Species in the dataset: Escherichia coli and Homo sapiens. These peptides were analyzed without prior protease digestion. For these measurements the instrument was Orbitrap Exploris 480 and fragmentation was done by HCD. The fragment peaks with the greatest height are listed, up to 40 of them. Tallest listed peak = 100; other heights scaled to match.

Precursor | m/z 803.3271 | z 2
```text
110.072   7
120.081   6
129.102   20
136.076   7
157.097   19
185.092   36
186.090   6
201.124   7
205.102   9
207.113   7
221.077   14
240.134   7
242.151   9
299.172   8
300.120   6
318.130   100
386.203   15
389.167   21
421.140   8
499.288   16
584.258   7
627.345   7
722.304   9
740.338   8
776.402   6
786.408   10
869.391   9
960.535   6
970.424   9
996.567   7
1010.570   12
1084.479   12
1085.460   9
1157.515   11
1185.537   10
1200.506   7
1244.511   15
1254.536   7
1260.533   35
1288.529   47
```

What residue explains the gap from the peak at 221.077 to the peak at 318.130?
The gap is 97.053, which matches proline (P), residue mass 97.053.

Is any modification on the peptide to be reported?
No, there is none to report.

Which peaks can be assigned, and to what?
{"318.130": "y3", "1288.529": "b11", "185.092": "internal PS", "1260.533": "a11", "157.097": "internal PS-CO", "221.077": "y2", "1084.479": "b9", "1185.537": "b10", "869.391": "b7", "970.424": "b8", "722.304": "b6", "421.140": "y4", "584.258": "b10-H2O++", "136.076": "Y immonium", "207.113": "a2", "120.081": "F immonium", "300.120": "y3-H2O"}

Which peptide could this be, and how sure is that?
1. AYSRDEFTNTCPSD: 99%

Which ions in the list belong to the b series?
b6, b7, b8, b9, b10 and b11.

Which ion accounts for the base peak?
The peak at m/z 318.130 comes from y3, that is, the last 3 residues (PSD), charge 1+.